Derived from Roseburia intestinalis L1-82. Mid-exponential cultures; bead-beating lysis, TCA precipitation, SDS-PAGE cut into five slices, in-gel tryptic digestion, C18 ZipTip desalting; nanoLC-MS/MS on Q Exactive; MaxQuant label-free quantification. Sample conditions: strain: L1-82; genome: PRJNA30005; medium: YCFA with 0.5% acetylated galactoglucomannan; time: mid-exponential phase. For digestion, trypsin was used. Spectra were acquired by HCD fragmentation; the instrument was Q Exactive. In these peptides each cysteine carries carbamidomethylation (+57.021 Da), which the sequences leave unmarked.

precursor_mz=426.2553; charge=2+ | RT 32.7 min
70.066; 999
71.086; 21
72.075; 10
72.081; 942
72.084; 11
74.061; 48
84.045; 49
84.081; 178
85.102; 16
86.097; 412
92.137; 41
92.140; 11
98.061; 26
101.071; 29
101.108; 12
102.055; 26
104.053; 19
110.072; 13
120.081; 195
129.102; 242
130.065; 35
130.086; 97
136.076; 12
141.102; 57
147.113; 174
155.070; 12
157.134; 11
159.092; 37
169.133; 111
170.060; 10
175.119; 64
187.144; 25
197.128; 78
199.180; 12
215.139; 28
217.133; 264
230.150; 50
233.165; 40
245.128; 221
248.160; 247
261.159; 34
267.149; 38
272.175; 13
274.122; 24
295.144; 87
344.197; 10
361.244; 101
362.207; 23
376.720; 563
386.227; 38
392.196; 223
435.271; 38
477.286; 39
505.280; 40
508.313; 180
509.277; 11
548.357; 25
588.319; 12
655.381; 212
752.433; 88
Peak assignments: 147.113: y1, 248.160: y2, 361.244: y3, 508.313: y4, 655.381: y5, 752.433: y6, 376.720: y6^2, 197.128: b2, 344.197: b3, 129.102: y1-18, 130.086: y1-17, 230.150: y2-18, 169.133: a2, 187.144: internal IT-28, 215.139: internal IT, 217.133: internal PF-28, 233.165: internal FI-28, 245.128: internal PF, 261.159: internal FI, 267.149: internal FF-28, 295.144: internal FF, 362.207: internal FIT, 392.196: internal PFF, 505.280: internal PFFI, 509.277: internal FFIT, 70.066: Imm-P, 72.081: Imm-V, 74.061: Imm-T, 84.081: Imm-K-17, 86.097: Imm-L/I, 101.108: Imm-K, 120.081: Imm-F
Likeliest peptide: VPFFITK
Probability: 99%
Modified residues: none
Molecular formula: C44H66N8O9
Error: +0.9 ppm
Share of listed intensity explained: 89%
Bond coverage: 6 of 6
Protein match: RNA methyltransferase, TrmH family (RIL182_01124, C7G6D1)
Position in protein: 186-192
Organism: Roseburia intestinalis
Measured neutral mass: 850.496 Da
Order not shown by the fragments: none